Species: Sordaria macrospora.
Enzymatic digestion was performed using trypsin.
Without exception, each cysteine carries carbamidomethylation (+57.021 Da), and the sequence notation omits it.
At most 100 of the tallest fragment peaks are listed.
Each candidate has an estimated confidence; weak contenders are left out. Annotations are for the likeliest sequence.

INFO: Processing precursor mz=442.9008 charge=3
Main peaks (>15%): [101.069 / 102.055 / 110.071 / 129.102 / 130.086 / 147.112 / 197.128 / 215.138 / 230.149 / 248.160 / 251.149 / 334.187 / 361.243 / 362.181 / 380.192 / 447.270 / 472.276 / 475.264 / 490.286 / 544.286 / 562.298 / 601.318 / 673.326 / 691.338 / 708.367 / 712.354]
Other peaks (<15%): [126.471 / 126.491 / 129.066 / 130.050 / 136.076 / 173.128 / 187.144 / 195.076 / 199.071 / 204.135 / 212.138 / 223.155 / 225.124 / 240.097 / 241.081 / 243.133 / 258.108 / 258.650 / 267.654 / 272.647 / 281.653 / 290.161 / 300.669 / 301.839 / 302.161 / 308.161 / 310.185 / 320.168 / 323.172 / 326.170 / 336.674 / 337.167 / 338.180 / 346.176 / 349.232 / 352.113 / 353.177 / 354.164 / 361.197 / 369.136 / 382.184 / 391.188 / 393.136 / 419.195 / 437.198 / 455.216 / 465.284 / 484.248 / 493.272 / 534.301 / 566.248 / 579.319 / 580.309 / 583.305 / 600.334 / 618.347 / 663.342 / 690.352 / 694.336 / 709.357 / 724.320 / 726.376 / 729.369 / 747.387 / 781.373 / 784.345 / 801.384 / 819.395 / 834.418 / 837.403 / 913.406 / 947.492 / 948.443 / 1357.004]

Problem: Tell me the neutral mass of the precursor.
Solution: 1325.681 Da. Working: subtract the proton mass 1.00728 from the m/z, then multiply by 3.

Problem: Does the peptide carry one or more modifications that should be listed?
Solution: No modifications to list.

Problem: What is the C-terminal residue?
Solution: Residue: lysine (K).

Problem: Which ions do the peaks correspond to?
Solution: {"y1+ +K": 147.112, "y2+ +T": 248.160, "y3+ +L": 361.243, "y4+ +E": 490.286, "y5+ +Q": 618.347, "y6+ +E": 747.387, "y7+ +S": 834.418, "y8+ +L": 947.492, "b2+ +EI": 243.133, "b3+ +H": 380.192, "b4+ +L": 493.272, "b5+ +S": 580.309, "b6+ +E": 709.357, "b7+ +Q": 837.403, "y1-H2O+": 129.102, "y1-NH3+": 130.086, "y2-H2O+": 230.149, "y4-H2O+": 472.276, "y5-H2O+": 600.334, "y5-NH3+": 601.318, "y5-H2O++": 300.669, "y6-H2O+": 729.369, "b2-H2O+": 225.124, "b3-H2O+": 362.181, "b4-H2O+": 475.264, "b5-H2O+": 562.298, "b5-H2O++": 281.653, "b6-H2O+": 691.338, "b6-H2O++": 346.176, "b7-H2O+": 819.395, "b8-H2O+": 948.443, "a1+": 102.055, "a2+": 215.138, "a4+": 465.284, "IH-CO internal": 223.155, "EQ-H2O internal": 240.097, "IH internal": 251.149, "EQ internal": 258.108, "HLS-H2O internal": 320.168, "HLS internal": 338.180, "imm H": 110.071}

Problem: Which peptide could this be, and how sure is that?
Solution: EIHLSEQELTK (almost certain, 99%)

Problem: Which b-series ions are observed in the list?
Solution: b2, b3, b4, b5, b6 and b7.

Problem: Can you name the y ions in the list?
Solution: y1, y2, y3, y4, y5, y6, y7 and y8.

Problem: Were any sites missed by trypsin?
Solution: None were missed.